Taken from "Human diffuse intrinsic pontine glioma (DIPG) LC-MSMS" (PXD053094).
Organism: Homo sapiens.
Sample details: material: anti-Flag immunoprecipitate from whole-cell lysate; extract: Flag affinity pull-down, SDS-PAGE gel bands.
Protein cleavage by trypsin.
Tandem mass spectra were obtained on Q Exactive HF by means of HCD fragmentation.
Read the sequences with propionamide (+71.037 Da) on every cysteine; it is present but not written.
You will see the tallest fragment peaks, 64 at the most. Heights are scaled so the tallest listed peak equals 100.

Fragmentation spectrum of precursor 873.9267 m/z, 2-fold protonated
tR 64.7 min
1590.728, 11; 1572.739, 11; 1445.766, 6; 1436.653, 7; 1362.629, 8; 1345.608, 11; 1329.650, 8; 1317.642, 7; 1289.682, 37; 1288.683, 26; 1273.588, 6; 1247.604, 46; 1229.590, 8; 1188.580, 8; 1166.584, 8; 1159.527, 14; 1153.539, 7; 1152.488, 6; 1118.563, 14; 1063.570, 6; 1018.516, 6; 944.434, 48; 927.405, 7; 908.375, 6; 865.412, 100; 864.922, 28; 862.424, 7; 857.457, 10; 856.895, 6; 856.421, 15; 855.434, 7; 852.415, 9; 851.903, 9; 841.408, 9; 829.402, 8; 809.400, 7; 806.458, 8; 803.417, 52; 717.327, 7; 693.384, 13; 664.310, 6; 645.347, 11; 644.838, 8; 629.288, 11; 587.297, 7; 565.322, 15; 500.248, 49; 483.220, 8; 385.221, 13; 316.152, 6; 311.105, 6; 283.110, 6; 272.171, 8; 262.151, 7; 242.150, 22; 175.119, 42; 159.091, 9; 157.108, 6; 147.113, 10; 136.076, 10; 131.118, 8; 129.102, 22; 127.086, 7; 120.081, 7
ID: RVEDESLDNTWLNR
ID confidence: almost certain
PTMs: none | Elemental formula: C73H115N23O27 | Precursor error: +3.2 ppm | Cleavages seen: 9 of 13 | Protein match: Cohesin subunit SA-1 (STAG1, Q8WVM7) | Observed mass: 1745.839 Da
Peak annotations:
y(1)-H2O 157.108
immonium W 159.091
y(1) 175.119
internal SLD 316.152
b(3) 385.221
b(4)-NH3 483.220
b(4) 500.248
b(5) 629.288
y(6) 803.417
b(7) 829.402
precursor-H2O 2+ 864.922
precursor-NH3 2+ 865.412
b(8)-NH3 927.405
b(8) 944.434
y(9) 1118.563
b(10) 1159.527
y(10)-H2O 1229.590
y(10) 1247.604
b(11) 1345.608
y(11) 1362.629
b(13) 1572.739
y(13) 1590.728